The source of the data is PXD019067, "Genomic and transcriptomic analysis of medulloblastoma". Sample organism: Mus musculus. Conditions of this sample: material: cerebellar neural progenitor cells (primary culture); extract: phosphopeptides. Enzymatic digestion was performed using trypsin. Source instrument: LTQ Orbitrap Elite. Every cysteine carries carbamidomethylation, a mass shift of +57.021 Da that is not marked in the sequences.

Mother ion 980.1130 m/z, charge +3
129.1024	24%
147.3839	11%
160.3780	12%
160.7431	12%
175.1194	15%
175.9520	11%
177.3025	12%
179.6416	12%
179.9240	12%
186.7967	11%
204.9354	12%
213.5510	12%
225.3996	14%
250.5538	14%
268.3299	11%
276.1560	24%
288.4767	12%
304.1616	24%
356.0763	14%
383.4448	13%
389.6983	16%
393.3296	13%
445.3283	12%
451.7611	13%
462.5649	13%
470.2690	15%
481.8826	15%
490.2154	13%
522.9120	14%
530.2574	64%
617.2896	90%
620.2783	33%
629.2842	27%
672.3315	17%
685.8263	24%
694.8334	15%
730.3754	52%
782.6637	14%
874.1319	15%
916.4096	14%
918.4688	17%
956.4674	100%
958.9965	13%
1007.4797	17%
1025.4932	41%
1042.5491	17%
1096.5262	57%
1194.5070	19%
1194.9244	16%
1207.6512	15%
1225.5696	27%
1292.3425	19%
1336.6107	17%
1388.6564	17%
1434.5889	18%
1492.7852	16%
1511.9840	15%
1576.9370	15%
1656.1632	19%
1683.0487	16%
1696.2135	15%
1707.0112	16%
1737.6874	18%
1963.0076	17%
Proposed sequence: TSEAGPDKETASTLVQEAS(+79.97)PELSPEER (confidence 0.90)
Modifications: phosphorylation on S19; Elemental formula: C118H193N32O53P; Bond coverage: 8 of 26; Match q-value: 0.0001; Source protein: Cholesin (Chlsn, Q9CXL3); Protein positions: 30-56; Organism: Mus musculus; Measured neutral mass: 2937.317 Da
Annotated peaks:
129.1024	24% "?"
147.3839	11% "?"
160.3780	12% "?"
160.7431	12% "?"
175.1194	15% "y1"
175.9520	11% "?"
177.3025	12% "?"
179.6416	12% "?"
179.9240	12% "?"
186.7967	11% "?"
204.9354	12% "?"
213.5510	12% "?"
225.3996	14% "?"
250.5538	14% "?"
268.3299	11% "?"
276.1560	24% "?"
288.4767	12% "?"
304.1616	24% "y2"
356.0763	14% "?"
383.4448	13% "?"
389.6983	16% "?"
393.3296	13% "?"
445.3283	12% "?"
451.7611	13% "?"
462.5649	13% "?"
470.2690	15% "?"
481.8826	15% "?"
490.2154	13% "?"
522.9120	14% "?"
530.2574	64% "y4"
617.2896	90% "y5"
620.2783	33% "?"
629.2842	27% "b13-H2O^2"
672.3315	17% "?"
685.8263	24% "b14-H2O^2"
694.8334	15% "b14^2"
730.3754	52% "y6"
782.6637	14% "?"
874.1319	15% "?"
916.4096	14% "?"
918.4688	17% "?"
956.4674	100% "y8"
958.9965	13% "?"
1007.4797	17% "?"
1025.4932	41% "y9-H3PO4"
1042.5491	17% "?"
1096.5262	57% "y10-H3PO4"
1194.5070	19% "y10"
1194.9244	16% "?"
1207.6512	15% "?"
1225.5696	27% "y11-H3PO4"
1292.3425	19% "?"
1336.6107	17% "?"
1388.6564	17% "b14"
1434.5889	18% "y12-NH3"
1492.7852	16% "?"
1511.9840	15% "?"
1576.9370	15% "?"
1656.1632	19% "?"
1683.0487	16% "?"
1696.2135	15% "?"
1707.0112	16% "?"
1737.6874	18% "?"
1963.0076	17% "?"